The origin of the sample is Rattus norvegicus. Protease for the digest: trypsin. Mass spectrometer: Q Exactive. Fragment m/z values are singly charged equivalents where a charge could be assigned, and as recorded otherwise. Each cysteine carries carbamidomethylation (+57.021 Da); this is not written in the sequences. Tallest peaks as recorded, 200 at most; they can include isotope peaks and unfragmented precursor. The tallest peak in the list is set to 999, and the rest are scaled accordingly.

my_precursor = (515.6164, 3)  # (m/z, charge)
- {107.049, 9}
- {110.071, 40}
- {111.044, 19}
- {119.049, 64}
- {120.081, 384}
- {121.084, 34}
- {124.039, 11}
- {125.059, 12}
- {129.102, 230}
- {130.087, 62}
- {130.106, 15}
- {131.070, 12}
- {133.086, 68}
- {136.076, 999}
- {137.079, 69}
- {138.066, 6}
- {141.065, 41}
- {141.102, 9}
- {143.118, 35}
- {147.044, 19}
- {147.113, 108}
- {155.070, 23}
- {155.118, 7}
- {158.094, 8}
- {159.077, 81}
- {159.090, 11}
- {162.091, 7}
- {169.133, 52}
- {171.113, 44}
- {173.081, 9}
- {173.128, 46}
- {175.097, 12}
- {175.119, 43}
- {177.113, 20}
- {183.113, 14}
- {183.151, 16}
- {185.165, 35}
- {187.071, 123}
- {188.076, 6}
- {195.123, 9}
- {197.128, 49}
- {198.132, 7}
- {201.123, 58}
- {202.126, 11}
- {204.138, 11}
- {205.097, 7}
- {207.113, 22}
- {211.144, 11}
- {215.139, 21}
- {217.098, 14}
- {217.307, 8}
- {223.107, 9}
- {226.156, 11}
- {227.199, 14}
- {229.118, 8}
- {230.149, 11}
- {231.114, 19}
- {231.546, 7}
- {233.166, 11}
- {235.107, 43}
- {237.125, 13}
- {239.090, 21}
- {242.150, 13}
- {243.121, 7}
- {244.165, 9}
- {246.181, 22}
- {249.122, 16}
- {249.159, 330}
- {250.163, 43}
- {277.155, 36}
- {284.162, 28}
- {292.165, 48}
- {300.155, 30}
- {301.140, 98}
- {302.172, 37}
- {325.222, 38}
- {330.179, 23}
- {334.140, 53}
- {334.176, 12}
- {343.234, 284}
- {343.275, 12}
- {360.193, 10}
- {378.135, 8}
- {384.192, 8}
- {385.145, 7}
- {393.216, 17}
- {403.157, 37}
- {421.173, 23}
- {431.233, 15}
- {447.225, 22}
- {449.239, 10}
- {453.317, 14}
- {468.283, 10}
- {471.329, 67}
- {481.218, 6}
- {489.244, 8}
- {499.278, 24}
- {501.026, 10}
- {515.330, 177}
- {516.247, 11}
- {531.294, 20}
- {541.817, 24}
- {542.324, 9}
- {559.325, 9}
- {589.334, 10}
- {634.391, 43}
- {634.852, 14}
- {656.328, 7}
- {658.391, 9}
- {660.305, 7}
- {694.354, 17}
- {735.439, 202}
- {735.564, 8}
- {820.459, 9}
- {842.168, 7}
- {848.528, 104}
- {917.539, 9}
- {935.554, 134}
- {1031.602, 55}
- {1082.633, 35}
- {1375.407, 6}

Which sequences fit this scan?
{"YLGEFSITYKPVK": "99%"}

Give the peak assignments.
- immonium F, 120.081
- immonium F M+1, 121.084
- y1-H2O, 129.102
- y1-NH3, 130.087
- y1-H2O M+1, 130.106
- immonium Y, 136.076
- immonium Y M+1, 137.079
- int(LG-CO), 143.118
- y1, 147.113
- int(GE-CO), 159.077
- int(PV-CO), 169.133
- int(LG), 171.113
- int(SI-CO), 173.128
- int(SI-H2O), 183.113
- int(GE), 187.071
- int(GE) M+1, 188.076
- int(PV), 197.128
- int(PV) M+1, 198.132
- int(SI), 201.123
- int(SI) M+1, 202.126
- int(FS-CO), 207.113
- int(IT), 215.139
- int(FS-H2O), 217.098
- int(KP), 226.156
- int(FS), 235.107
- y2, 246.181
- a2, 249.159
- a2 M+1, 250.163
- b2, 277.155
- int(SIT-H2O), 284.162
- int(YK), 292.165
- int(LGE), 300.155
- int(SIT), 302.172
- y3-H2O, 325.222
- int(GEF), 334.140
- b3, 334.176
- y3, 343.234
- int(TYK), 393.216
- int(GEFS), 421.173
- int(LGEF), 447.225
- int(FSIT), 449.239
- y4-H2O, 453.317
- y8++, 468.283
- y4, 471.329
- y9++, 541.817
- y5, 634.391
- y11++, 634.852
- y6, 735.439
- y7, 848.528
- y8-H2O, 917.539
- y8, 935.554
- y9, 1082.633

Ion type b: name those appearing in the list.
b2 and b3.

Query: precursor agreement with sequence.
From the calculated m/z, 515.6168, an error of -0.8 ppm follows.